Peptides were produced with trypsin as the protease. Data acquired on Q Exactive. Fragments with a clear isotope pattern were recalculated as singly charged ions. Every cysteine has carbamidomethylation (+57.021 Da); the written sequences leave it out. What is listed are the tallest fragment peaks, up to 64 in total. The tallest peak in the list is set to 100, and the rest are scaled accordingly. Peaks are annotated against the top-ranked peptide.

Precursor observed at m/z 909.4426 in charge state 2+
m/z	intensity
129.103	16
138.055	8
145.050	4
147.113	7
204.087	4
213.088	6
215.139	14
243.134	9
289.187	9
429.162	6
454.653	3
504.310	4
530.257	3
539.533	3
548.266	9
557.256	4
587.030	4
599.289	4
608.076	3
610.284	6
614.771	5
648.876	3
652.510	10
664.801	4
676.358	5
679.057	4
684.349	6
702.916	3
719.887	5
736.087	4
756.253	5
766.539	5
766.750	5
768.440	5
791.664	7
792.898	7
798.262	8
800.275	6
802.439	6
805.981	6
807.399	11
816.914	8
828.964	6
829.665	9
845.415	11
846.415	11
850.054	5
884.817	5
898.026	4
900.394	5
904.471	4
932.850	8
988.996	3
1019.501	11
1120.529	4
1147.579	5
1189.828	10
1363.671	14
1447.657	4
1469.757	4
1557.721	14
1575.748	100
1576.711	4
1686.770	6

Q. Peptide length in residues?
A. It has 17 residues.

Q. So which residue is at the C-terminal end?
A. K = lysine.

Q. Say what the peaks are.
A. {"129.103": "y1-H2O", "147.113": "y1", "213.088": "internal PD", "215.139": "a2", "243.134": "b2", "289.187": "y3", "429.162": "internal EPDS", "530.257": "y6-H2O", "548.266": "y6", "557.256": "internal PDSEK", "676.358": "y7", "904.471": "y9", "1019.501": "y10", "1363.671": "y13", "1557.721": "y15-H2O", "1575.748": "y15", "1686.770": "y16-H2O"}

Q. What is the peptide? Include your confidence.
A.
1. IEPDSEKDEVKGSDAAK (0.99)